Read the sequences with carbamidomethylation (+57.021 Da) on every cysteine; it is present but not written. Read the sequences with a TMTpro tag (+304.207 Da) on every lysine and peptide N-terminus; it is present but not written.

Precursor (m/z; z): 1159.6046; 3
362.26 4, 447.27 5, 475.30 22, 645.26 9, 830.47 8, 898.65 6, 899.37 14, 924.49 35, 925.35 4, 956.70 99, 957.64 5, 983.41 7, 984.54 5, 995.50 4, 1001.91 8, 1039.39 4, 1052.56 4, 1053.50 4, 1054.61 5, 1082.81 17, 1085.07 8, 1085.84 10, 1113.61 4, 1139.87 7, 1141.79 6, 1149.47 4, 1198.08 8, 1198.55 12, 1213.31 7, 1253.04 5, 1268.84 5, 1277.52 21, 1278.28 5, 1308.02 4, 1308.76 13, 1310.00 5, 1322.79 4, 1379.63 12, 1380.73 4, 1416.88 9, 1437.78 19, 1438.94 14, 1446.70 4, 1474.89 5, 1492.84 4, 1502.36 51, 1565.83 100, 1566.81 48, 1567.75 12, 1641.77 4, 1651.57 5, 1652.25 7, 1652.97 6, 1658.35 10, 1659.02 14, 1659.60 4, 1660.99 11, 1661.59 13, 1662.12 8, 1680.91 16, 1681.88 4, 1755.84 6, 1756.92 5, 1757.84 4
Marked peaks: 924.49 = y10; 995.50 = y11; 1052.56 = y12; 1308.76 = y15; 1379.63 = y16; 1565.83 = y18; 1680.91 = y19; 1085.84 = y21++; 1198.55 = y24++; 1416.88 = y29++; 1039.39 = y32+++; 362.26 = b1; 475.30 = b2; 645.26 = b4; 983.41 = b8; 1082.81 = b9; 1139.87 = b10; 899.37 = b14++; 956.70 = b15++; 1085.07 = b18++; 1113.61 = b19++; 1149.47 = b20++; 1213.31 = b21++; 1277.52 = b23++; 1474.89 = b28++; 1652.25 = b32++; 1492.84 = y31-H2O++; 447.27 = a2; 925.35 = y10 isotope; 1380.73 = y16 isotope; 1566.81 = y18 isotope; 1681.88 = y19 isotope
Match: GLP[Oxidation]GPP[Oxidation]GAVGPAGKDGEAGAQGAP[Oxidation]GPAGPAGER
Est. probability: 0.60
Observed mass: 3475.792 Da

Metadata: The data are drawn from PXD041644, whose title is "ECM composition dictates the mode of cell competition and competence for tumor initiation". Material from Mus musculus was analysed. Quantitative proteomics of mouse ear and back skin dermis, with and without oncogenic SmoM2 expression, to test whether dermis composition differs between skin regions and affects basal cell carcinoma initiation. The 12 samples were TMT-labelled, pooled and fractionated. Sample conditions: material: dermis. Proteolytic enzyme: trypsin. The peptide ions were fragmented by CID; the mass spectrometer was Orbitrap Fusion Lumos. Fragment masses are of low resolution, good to about 0.5 m/z.